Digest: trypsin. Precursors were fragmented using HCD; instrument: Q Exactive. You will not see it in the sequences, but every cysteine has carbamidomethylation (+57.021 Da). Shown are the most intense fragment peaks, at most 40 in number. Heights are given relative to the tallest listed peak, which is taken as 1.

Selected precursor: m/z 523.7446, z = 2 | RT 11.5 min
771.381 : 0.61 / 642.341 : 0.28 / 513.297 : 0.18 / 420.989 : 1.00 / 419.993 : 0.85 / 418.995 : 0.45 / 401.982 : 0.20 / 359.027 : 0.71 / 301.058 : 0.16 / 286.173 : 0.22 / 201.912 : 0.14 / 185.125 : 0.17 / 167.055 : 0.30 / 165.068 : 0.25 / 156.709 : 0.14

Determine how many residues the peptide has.
The peptide is 8 residues long.

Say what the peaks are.
185.125 is y1 | 286.173 is y2 | 513.297 is y4 | 642.341 is y5 | 771.381 is y6

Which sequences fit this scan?
M[Oxidation]QEENITR[Label:13C(6)15N(4)]
Confidence in the match: near certain